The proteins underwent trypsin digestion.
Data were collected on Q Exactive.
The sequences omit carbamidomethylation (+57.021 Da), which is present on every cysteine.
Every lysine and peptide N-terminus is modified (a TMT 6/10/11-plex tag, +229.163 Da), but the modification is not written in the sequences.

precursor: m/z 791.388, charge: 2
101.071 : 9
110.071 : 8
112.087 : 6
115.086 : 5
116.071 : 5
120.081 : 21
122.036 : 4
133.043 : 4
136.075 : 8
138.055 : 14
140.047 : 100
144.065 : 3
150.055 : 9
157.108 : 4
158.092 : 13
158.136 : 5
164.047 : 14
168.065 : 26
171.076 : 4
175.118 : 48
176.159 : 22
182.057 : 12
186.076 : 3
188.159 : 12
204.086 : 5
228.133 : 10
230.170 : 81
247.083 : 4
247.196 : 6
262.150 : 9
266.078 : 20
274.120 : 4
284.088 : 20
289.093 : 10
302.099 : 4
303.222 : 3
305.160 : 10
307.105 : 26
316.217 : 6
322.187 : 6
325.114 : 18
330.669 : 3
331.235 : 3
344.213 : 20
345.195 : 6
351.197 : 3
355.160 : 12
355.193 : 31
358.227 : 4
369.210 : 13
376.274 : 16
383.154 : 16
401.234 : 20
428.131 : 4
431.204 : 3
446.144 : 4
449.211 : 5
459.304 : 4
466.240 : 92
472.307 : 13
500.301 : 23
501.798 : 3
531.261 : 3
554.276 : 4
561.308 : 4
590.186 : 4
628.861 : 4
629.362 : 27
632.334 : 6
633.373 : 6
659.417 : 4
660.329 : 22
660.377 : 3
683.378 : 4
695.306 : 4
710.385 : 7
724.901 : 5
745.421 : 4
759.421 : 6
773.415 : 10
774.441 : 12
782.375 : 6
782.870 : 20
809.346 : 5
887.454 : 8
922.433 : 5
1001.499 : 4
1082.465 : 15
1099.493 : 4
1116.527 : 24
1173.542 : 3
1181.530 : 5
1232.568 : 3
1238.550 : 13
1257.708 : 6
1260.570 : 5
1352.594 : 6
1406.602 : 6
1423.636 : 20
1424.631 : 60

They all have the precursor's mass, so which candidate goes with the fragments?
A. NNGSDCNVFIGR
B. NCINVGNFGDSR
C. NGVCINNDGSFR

Select C (NGVCINNDGSFR). Count the b and y ions that match: 3 for A, 7 for B and 19 for C.

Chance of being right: 99%
Peak identities: 175.118 y1 +R, 322.187 y2 +F, 466.240 y4 +GS, 695.306 y6 +ND, 809.346 y7 +N, 922.433 y8 +I, 1082.465 y9 +C, 1181.530 y10 +V, 1238.550 y11 +G, 344.213 b1 +N, 401.234 b2 +G, 500.301 b3 +V, 660.329 b4 +C, 773.415 b5 +I, 887.454 b6 +N, 1001.499 b7 +N, 1116.527 b8 +D, 1173.542 b9 +G, 1260.570 b10 +S, 157.108 y1-H2O, 158.092 y1-NH3, 305.160 y2-NH3, 449.211 y4-NH3, 1099.493 b8-NH3, 316.217 a1, 472.307 a3, 632.334 a4, 745.421 a5, 782.375 precursor-H2O(2+), 782.870 precursor-NH3(2+), 112.087 immonium R-NH3, 120.081 immonium F, 133.043 immonium C(cam), 230.170 intact tag